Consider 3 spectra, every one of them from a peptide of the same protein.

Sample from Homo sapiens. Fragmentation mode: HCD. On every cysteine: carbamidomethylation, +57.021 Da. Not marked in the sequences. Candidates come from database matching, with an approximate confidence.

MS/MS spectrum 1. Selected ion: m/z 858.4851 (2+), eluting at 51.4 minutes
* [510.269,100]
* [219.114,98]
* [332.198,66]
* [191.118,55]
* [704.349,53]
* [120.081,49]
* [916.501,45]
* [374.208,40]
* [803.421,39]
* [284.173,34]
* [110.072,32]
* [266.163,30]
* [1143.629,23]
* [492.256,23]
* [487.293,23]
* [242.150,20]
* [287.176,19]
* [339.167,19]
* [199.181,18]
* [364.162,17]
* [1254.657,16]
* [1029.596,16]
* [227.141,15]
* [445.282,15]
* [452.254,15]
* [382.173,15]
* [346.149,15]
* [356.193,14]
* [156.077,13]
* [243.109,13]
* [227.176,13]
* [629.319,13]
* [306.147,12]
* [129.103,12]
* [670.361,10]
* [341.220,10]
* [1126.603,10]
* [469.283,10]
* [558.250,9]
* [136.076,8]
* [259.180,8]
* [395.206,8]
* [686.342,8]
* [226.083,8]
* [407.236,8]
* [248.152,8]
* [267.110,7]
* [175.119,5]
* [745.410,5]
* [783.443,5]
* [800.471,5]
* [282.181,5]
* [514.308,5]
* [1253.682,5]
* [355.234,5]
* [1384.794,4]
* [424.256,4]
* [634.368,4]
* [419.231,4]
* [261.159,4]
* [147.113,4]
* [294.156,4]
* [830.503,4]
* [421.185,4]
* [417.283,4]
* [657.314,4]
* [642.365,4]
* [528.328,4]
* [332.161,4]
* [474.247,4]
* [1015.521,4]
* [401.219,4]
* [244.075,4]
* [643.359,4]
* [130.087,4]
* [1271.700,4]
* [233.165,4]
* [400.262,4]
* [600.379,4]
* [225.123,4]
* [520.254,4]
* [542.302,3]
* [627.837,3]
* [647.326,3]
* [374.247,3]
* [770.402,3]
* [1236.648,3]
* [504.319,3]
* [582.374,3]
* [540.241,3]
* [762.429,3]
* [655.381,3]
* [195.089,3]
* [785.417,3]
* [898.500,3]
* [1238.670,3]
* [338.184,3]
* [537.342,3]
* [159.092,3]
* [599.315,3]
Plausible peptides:
1) AFLLQNLLVGHPEHK (almost certain)
Fragment assignments:
- 147.11: y_1
- 284.17: y_2
- 510.27: y_4
- 647.33: y_5
- 704.35: y_6
- 803.42: y_7
- 916.50: y_8
- 1029.60: y_9
- 1143.63: y_10
- 1271.70: y_11
- 1384.79: y_12
- 219.11: b_2
- 332.20: b_3
- 445.28: b_4
- 800.47: b_7
- 129.10: y_1-H2O
- 130.09: y_1-NH3
- 266.16: y_2-H2O
- 395.21: y_3-H2O
- 492.26: y_4-H2O
- 629.32: y_5-H2O
- 686.34: y_6-H2O
- 898.50: y_8-H2O
- 1126.60: y_10-NH3
- 1253.68: y_11-H2O
- 1254.66: y_11-NH3
- 627.84: y_11-NH3^2
- 670.36: b_6-NH3
- 783.44: b_7-NH3
- 191.12: a_2
- 195.09: internal GH
- 199.18: internal LL-CO
- 227.18: internal LL
- 233.17: internal FL-CO
- 242.15: internal LQ
- 243.11: internal QN
- 261.16: internal FL
- 267.11: internal EH
- 294.16: internal VGH
- 341.22: internal NLL
- 346.15: internal HPE-H2O
- 355.23: internal LLQ
- 356.19: internal LQN
- 364.16: internal HPE
- 374.25: internal FLL
- 421.19: internal GHPE
- 110.07: imm H
- 120.08: imm F

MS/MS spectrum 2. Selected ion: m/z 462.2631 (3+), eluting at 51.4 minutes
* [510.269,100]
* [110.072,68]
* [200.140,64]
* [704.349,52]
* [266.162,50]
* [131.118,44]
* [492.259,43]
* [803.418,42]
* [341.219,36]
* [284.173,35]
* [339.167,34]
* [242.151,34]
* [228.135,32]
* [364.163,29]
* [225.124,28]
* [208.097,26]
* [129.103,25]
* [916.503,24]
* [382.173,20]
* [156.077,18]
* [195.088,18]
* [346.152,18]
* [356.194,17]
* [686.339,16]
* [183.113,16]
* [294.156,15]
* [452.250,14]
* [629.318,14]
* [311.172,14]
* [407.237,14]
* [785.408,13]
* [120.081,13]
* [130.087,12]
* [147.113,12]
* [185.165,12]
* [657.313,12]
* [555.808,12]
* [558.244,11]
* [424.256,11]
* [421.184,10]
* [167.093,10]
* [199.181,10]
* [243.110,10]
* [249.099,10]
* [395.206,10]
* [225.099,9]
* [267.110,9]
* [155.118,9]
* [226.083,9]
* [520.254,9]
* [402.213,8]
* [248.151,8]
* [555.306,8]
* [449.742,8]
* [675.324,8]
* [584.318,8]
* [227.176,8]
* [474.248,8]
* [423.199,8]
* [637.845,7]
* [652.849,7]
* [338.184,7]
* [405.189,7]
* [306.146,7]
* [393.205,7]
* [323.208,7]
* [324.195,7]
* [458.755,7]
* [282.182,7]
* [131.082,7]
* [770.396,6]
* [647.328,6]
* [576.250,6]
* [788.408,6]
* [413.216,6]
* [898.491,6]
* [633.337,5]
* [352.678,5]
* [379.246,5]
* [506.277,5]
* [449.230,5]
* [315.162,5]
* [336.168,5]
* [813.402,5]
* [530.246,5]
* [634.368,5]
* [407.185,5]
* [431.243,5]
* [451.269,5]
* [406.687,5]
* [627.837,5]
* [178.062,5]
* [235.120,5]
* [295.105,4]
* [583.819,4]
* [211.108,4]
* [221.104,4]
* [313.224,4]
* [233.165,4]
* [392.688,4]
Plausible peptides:
1) LQNLLVGHPEHK (almost certain)
Fragment assignments:
- 147.11: y_1
- 284.17: y_2
- 413.22: y_3
- 510.27: y_4
- 647.33: y_5
- 704.35: y_6
- 352.68: y_6^2
- 803.42: y_7
- 402.21: y_7^2
- 916.50: y_8
- 458.76: y_8^2
- 242.15: b_2
- 356.19: b_3
- 129.10: y_1-H2O
- 130.09: y_1-NH3
- 266.16: y_2-H2O
- 395.21: y_3-H2O
- 492.26: y_4-H2O
- 629.32: y_5-H2O
- 315.16: y_5-H2O^2
- 686.34: y_6-H2O
- 785.41: y_7-H2O
- 393.21: y_7-H2O^2
- 898.49: y_8-H2O
- 627.84: y_11-NH3^2
- 225.12: b_2-NH3
- 338.18: b_3-H2O
- 339.17: b_3-NH3
- 451.27: b_4-H2O
- 452.25: b_4-NH3
- 167.09: internal GH-CO
- 195.09: internal GH
- 199.18: internal LL-CO
- 200.14: internal NL-CO
- 227.18: internal LL
- 228.14: internal NL
- 235.12: internal HP
- 243.11: internal QN
- 249.10: internal EH-H2O
- 267.11: internal EH
- 294.16: internal VGH
- 341.22: internal NLL
- 346.15: internal HPE-H2O
- 364.16: internal HPE
- 421.18: internal GHPE
- 110.07: imm H

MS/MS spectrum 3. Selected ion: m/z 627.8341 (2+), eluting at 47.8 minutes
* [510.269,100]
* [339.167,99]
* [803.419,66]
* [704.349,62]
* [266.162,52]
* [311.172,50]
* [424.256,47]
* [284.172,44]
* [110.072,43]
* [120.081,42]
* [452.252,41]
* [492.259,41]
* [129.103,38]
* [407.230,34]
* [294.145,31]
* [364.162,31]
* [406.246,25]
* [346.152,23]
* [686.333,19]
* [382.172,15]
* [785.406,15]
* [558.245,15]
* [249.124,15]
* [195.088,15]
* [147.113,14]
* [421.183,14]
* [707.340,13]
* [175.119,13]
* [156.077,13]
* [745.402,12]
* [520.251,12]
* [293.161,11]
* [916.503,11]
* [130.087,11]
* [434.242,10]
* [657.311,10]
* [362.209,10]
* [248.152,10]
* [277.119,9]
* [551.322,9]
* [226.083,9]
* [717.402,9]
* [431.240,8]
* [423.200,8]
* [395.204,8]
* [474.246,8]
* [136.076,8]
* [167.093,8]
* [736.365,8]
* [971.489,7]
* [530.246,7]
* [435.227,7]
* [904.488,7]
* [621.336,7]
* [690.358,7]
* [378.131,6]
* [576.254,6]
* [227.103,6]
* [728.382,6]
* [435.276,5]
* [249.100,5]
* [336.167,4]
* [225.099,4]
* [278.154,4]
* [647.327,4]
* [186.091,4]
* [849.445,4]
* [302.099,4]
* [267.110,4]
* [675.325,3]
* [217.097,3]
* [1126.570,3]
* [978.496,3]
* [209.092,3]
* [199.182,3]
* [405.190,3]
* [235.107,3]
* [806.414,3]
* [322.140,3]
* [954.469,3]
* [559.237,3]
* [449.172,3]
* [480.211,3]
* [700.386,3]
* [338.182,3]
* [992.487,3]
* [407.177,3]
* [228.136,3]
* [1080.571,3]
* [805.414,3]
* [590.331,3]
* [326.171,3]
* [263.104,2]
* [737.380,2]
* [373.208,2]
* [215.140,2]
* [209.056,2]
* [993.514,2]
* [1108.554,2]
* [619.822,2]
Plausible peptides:
1) [Gln->pyro-Glu]-QNLLVGHPEHK (almost certain)
Fragment assignments:
- 147.11: y_1
- 284.17: y_2
- 510.27: y_4
- 647.33: y_5
- 704.35: y_6
- 803.42: y_7
- 916.50: y_8
- 226.08: b_2
- 339.17: b_3
- 452.25: b_4
- 551.32: b_5
- 745.40: b_7
- 373.21: b_7^2
- 971.49: b_9
- 1108.55: b_10
- 129.10: y_1-H2O
- 130.09: y_1-NH3
- 266.16: y_2-H2O
- 395.20: y_3-H2O
- 492.26: y_4-H2O
- 686.33: y_6-H2O
- 785.41: y_7-H2O
- 209.06: b_2-NH3
- 322.14: b_3-NH3
- 434.24: b_4-H2O
- 435.23: b_4-NH3
- 590.33: b_6-H2O
- 728.38: b_7-NH3
- 954.47: b_9-NH3
- 311.17: a_3
- 424.26: a_4
- 717.40: a_7
- 167.09: internal GH-CO
- 195.09: internal GH
- 209.09: internal PE-H2O
- 227.10: internal PE
- 228.14: internal NL
- 249.10: internal EH-H2O
- 267.11: internal EH
- 346.15: internal HPE-H2O
- 364.16: internal HPE
- 421.18: internal GHPE
- 110.07: imm H

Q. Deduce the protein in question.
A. Hsp70-binding protein 1 (HSPBP1, Q9NZL4).

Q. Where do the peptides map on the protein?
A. AFLLQNLLVGHPEHK (251-265), LQNLLVGHPEHK (254-265), QNLLVGHPEHK (255-265).

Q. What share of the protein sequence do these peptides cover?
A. 15 out of 359 residues (4%).